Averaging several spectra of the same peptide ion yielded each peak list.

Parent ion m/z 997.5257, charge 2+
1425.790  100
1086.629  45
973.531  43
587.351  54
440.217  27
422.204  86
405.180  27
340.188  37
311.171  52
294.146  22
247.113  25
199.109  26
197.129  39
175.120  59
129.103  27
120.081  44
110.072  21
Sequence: E[Glu->pyro-Glu]NITEPEILASLDELIGR, 90%
Formula: C87H144N22O31
Calculated monoisotopic mass: 1993.0368 Da
Matched intensity: 69%
Protein's organism: Escherichia coli
Order not fixed by the main ion series: E1-T4, P6-I8, A10-D13, E14-G17
Peak annotations: y1 175.12 | a3 311.17 | internal-PEI 340.19 | b4-H2O 422.20 | b4 440.22 | y5 587.35 | y9 973.53 | y10 1086.63 | y13 1425.79

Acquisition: Biological source: Escherichia coli. MS/MS fragmentation: HCD.